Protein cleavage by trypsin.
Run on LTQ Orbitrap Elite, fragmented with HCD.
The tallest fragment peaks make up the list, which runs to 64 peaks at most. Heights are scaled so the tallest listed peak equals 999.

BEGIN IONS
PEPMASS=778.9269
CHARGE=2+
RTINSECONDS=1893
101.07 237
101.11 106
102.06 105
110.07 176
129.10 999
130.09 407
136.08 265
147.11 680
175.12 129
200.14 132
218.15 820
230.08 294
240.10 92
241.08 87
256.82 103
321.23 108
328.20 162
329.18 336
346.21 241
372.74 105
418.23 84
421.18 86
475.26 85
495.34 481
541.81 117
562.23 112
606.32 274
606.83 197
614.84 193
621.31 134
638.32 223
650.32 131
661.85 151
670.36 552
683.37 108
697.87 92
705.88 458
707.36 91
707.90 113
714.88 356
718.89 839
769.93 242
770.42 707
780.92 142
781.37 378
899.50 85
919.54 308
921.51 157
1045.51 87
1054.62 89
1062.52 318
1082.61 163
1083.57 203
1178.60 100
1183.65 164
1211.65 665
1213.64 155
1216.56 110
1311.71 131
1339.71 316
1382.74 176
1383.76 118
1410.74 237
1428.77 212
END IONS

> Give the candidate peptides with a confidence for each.
1) KPIRPPTEYEQAK | confident

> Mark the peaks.
101.07  imm(Q)
101.11  a1
102.06  imm(E)
129.10  y1-H2O
130.09  y1-NH3
136.08  imm(Y)
147.11  y1
200.14  y2-H2O
218.15  y2
321.23  b3-H2O
328.20  y3-H2O
329.18  y3-NH3
346.21  y3
421.18  int YEQ
475.26  y4
495.34  b4
541.81  b9 2+
606.32  b10 2+
638.32  y5
661.85  b11-NH3 2+
670.36  b11 2+
705.88  b12 2+
714.88  y12 2+
769.93  prec-H2O 2+
770.42  prec-NH3 2+
919.54  b8
1062.52  y9
1082.61  b9
1183.65  a10
1211.65  b10
1311.71  a11
1339.71  b11
1410.74  b12
1428.77  y12